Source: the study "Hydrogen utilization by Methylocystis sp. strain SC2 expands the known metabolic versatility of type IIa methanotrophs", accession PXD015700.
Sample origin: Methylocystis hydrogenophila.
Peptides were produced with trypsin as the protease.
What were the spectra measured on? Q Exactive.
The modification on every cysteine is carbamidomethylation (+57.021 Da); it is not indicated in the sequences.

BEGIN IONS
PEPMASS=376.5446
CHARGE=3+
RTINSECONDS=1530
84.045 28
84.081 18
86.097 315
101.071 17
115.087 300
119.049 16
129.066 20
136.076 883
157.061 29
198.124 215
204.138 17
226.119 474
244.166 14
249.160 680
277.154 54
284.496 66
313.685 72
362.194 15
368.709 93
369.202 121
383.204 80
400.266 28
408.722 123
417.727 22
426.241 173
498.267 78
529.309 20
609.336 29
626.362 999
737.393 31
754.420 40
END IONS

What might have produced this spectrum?
YIPQPERPK, probability 0.99

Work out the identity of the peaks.
* 244.166 = y2
* 400.266 = y3
* 529.309 = y4
* 626.362 = y5
* 313.685 = y5++
* 754.420 = y6
* 426.241 = y7++
* 284.496 = y7+++
* 277.154 = b2
* 609.336 = y5-NH3
* 737.393 = y6-NH3
* 368.709 = y6-H2O++
* 369.202 = y6-NH3++
* 417.727 = y7-NH3++
* 249.160 = a2
* 198.124 = internal-PQ-CO
* 226.119 = internal-PQ
* 383.204 = internal-PER
* 84.045 = immonium E-H2O
* 84.081 = immonium K-NH3
* 86.097 = immonium L/I
* 101.071 = immonium Q
* 136.076 = immonium Y